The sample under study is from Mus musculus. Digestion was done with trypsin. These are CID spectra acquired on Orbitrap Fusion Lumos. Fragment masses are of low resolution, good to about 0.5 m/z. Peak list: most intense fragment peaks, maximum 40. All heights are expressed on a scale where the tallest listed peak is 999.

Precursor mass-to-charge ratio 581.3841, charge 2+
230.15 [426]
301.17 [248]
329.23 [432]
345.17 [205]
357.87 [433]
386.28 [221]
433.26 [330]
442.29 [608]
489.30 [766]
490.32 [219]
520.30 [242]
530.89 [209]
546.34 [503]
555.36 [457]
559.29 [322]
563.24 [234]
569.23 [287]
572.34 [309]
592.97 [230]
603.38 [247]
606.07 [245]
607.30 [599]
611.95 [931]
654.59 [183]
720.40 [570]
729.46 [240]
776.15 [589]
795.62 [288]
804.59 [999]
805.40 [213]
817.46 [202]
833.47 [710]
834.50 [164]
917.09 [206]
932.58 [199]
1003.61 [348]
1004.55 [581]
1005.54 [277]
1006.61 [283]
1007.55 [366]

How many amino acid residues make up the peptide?
7 residues long.

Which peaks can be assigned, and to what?
433.26 (y(2) +GK(+229.16)), 520.30 (y(3) +S), 607.30 (y(4) +S), 720.40 (y(5) +I), 833.47 (y(6) +L), 329.23 (b(1) +(+229.16)-V), 442.29 (b(2) +L), 555.36 (b(3) +I), 729.46 (b(5) +SS), 301.17 (a(1)), 572.34 (prec-H2O++), 834.50 (y(6) isotope)

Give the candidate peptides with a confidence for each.
(+229.16)-VLISSGK(+229.16)
How sure: high, 95%
Next best: (+229.16)-VLLSSGK(+229.16) - very low, 5%
I/L variants: identical fragment masses.